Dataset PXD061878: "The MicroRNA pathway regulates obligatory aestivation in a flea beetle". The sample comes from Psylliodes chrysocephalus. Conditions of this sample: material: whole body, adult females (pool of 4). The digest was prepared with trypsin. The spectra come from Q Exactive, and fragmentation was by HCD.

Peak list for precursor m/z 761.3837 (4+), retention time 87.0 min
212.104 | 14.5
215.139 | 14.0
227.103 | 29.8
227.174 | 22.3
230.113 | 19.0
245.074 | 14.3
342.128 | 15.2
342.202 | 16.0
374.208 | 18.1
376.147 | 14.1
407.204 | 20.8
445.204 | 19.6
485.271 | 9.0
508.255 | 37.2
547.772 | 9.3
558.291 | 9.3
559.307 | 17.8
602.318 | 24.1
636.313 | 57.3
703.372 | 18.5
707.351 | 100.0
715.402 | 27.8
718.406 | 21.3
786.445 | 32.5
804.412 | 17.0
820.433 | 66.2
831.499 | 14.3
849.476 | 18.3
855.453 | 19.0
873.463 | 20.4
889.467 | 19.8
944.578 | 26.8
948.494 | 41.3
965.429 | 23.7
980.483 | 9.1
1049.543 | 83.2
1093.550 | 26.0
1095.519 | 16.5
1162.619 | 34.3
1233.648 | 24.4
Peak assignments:
m/z 407.204: y3
m/z 508.255: y4
m/z 636.313: y5
m/z 707.351: y6
m/z 820.433: y7
m/z 948.494: y8
m/z 1049.543: y9
m/z 1162.619: y10
m/z 1233.648: y11
m/z 227.174: b2
m/z 342.202: b3
m/z 602.318: b5
m/z 715.402: b6
m/z 786.445: b7
m/z 873.463: b8
m/z 1093.550: b10
m/z 855.453: b8-H2O
m/z 212.104: int(TQ-H2O)
m/z 215.139: int(IT)
m/z 227.103: int(PE)
m/z 230.113: int(TQ)
m/z 342.128: int(EDP)
m/z 374.208: int(PYL)
m/z 376.147: int(DPY)
m/z 445.204: int(PEFA)
m/z 558.291: int(PEFAI)
Possible sequences:
  IIDPYLASYGVEDPEFAITQLAQTTMR (firm)
Modified residues: none; Chemical formula: C137H212N32O44S; Monoisotopic mass: 3041.5056 Da; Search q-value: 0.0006; Source protein: Band 7 domain-containing protein (PSYICH_LOCUS11807, A0A9P0D6X3); Organism: Psylliodes chrysocephalus